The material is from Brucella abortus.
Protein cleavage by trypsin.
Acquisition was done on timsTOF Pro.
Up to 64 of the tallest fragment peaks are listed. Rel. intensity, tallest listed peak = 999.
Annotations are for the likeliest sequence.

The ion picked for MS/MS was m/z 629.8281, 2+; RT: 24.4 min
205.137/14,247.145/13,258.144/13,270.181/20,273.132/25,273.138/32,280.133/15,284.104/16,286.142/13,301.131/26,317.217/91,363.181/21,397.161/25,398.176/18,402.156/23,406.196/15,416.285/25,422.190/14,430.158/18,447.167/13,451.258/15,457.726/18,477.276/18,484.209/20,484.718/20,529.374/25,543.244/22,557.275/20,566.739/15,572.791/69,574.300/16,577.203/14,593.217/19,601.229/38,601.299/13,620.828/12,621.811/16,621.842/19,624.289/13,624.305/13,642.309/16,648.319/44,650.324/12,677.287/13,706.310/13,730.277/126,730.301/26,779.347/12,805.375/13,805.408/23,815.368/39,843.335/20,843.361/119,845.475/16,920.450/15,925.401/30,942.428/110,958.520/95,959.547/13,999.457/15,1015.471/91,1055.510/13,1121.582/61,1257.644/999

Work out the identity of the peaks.
270.181: internal VLG; 273.132: a2; 301.131: b2; 317.217: y3; 397.161: b3-H2O; 416.285: y4; 422.190: b7++; 430.158: internal NADE; 529.374: y5; 601.229: b5; 730.277: b6; 815.368: a7; 843.361: b7; 925.401: b8-NH3; 942.428: b8; 958.520: y9; 1055.510: b9; 1121.582: y10

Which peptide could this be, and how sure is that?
{"HYNADEIVLGK": "firm"}

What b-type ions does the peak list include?
b2, b5, b6, b7, b8 and b9.